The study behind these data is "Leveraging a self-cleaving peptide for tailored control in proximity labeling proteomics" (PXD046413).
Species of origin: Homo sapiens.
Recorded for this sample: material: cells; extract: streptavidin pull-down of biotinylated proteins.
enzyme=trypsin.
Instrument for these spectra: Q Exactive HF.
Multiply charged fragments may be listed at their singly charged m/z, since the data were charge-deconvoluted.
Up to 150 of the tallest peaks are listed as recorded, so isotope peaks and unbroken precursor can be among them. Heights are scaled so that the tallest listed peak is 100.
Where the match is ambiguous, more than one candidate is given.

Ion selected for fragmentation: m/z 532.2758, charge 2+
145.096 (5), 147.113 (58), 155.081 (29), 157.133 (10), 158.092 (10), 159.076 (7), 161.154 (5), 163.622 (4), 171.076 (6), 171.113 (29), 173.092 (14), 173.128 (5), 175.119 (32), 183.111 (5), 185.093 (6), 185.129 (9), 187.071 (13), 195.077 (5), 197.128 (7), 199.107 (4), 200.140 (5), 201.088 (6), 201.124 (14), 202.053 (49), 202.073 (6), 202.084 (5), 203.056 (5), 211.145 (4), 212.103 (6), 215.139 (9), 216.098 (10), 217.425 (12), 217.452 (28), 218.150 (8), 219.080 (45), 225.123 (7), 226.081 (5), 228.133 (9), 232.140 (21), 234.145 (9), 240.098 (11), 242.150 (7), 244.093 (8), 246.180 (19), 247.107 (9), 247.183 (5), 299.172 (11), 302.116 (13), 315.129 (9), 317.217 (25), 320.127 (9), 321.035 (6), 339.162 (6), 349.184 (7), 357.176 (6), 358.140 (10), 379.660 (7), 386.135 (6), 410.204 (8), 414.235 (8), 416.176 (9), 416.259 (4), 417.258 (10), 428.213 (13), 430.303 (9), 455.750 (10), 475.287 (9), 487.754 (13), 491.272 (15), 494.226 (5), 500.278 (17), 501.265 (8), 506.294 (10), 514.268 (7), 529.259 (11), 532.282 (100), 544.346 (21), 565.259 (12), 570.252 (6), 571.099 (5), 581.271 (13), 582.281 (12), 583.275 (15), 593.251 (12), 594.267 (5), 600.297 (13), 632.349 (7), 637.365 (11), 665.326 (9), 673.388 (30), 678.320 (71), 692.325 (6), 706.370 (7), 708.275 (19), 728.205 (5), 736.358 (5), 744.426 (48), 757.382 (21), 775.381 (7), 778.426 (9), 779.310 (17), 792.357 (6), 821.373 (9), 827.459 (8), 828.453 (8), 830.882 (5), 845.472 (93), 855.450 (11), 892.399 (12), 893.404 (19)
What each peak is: 147.113 y1 | 246.180 y2 | 317.217 y3 | 430.303 y4 | 544.346 y5 | 673.388 y6 | 744.426 y7 | 845.472 y8 | 219.080 b2 | 320.127 b3 | 827.459 y8-H2O | 828.453 y8-NH3 | 414.235 y8-H2O 2+ | 487.754 y9-H2O 2+ | 155.081 b2-CH4SO | 302.116 b3-H2O | 570.252 b6-CH4SO | 500.278 prec-CH4SO 2+ | 299.172 NLA internal | 315.129 AEN internal | 357.176 ENL internal | 416.176 TAEN internal | 428.213 AENL internal | 247.183 y2 M+1
Interpretation: AM(ox)TAENLAVK
Probability: 0.99
Modifications: oxidation on M2
Chemical formula: C44H78N12O16S
Calculated monoisotopic mass: 1062.5379 Da
Error: -0.8 ppm
Intensity explained: 34%
Bonds covered: 8 of 9
Observed mass: 1062.537 Da
Order not fixed by the main ion series: A1-M2